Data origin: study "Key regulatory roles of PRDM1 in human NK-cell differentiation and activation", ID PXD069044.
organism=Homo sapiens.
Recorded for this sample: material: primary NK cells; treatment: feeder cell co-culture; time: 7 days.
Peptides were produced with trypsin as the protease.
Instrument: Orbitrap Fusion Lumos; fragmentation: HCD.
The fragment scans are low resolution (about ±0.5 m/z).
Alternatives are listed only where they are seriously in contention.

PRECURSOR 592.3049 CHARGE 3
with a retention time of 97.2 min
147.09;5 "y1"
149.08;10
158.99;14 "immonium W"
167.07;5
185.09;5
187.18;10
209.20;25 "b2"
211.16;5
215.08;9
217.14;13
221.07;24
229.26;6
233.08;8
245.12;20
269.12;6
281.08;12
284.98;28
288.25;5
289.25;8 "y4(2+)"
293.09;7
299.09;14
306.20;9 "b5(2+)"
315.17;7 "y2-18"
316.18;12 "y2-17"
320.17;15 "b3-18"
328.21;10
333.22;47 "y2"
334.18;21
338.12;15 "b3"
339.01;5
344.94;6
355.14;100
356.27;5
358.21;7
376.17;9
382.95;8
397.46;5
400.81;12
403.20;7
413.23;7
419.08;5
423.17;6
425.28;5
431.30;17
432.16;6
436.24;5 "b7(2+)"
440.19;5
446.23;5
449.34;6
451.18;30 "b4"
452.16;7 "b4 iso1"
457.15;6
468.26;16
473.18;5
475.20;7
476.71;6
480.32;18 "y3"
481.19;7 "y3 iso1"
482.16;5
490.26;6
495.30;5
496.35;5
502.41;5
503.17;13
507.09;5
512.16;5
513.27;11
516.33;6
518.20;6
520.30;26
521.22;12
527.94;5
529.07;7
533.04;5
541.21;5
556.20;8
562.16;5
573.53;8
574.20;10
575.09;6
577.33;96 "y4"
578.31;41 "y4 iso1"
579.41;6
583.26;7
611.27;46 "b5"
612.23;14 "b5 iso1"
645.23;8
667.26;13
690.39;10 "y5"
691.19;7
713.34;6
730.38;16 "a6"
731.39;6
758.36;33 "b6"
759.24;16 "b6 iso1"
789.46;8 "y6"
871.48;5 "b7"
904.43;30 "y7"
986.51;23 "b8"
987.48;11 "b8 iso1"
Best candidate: HAELC[+57.0215]FLDVIPFWK
Match probability: 0.99
Other contenders: none
Modified residues: carbamidomethylation on C5
Elemental formula: C86H123N19O20S
Matched intensity: 45%
Backbone bonds with an ion: 12 of 13
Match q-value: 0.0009
Precursor neutral mass: 1773.893 Da
Order not fixed by the main ion series: H1-A2